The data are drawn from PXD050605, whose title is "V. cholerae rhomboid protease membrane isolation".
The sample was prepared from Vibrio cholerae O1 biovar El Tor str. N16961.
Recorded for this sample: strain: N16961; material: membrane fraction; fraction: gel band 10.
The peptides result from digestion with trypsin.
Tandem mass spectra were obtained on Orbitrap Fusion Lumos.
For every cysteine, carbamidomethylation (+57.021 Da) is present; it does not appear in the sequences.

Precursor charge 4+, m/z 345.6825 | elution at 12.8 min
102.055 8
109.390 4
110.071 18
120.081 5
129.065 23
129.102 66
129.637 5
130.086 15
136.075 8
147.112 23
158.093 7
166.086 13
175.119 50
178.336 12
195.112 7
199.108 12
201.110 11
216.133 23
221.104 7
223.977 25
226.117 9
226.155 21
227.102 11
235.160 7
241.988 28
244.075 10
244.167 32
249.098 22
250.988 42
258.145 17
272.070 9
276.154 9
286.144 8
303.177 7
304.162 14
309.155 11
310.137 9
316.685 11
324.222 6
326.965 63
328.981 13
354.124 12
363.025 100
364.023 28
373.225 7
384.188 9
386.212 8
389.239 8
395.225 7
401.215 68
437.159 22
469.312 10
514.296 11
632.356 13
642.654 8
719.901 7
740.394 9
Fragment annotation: y1+ 175.119, y2+ 304.162, y3+ 401.215, y3++ 201.110, y4+ 514.296, y6+ 740.394, y1-NH3+ 158.093, y3-NH3+ 384.188, Imm-E 102.055, Imm-H 110.071
Assignment: VM(+15.99)GHAKPELPER 99%
Formula: C59H98N18O18S
Calculated mass: 1378.7027 Da
Mass error: -1.3 ppm
Explained intensity: 20%
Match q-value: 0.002
Order taken from the database: V1-K6, P7-E8